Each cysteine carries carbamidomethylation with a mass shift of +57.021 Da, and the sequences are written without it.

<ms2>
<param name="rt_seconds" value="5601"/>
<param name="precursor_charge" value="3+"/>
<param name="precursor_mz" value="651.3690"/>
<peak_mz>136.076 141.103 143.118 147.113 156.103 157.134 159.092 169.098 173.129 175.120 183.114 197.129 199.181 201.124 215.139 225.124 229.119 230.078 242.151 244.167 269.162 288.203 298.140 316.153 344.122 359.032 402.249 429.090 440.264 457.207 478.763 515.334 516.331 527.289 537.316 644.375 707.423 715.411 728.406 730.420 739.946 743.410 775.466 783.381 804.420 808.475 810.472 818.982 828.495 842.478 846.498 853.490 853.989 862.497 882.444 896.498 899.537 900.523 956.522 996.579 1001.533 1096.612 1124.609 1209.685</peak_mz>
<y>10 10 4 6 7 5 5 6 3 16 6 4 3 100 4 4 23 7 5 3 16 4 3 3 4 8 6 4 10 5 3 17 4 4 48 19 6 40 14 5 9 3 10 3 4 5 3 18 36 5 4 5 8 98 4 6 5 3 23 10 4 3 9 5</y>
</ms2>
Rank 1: DISSALRVNPALAELNLR
Assignment confidence: 0.99
Could also be: -
Monoisotopic mass: 1951.0851 Da
Error: +0.0 ppm
Intensity explained: 68%
Bonds covered: 15 of 17
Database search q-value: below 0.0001
Protein: Ribonuclease inhibitor (RNH1, P13489)
Residues: 47-64
Identified fragments: int(PA-CO) 141.10; int(PA) 169.10; y1 175.12; a2 201.12; b2 229.12; y2 288.20; b3-H2O 298.14; b3 316.15; y3 402.25; b9(2+) 478.76; y4 515.33; b10(2+) 527.29; y5 644.38; y6 715.41; y13(2+) 739.95; b7 743.41; y14(2+) 775.47; y15(2+) 818.98; y7 828.50; b8 842.48; y16-H2O(2+) 853.49; y16-NH3(2+) 853.99; y16(2+) 862.50; y8 899.54; b9 956.52; y9 996.58; a11 1096.61; b11 1124.61; y11 1209.69

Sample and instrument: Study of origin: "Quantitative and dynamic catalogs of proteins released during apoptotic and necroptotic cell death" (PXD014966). Species of origin: Homo sapiens. Sample conditions: time: 1 h; method: label-free. Enzyme: trypsin. The data were collected using HCD fragmentation.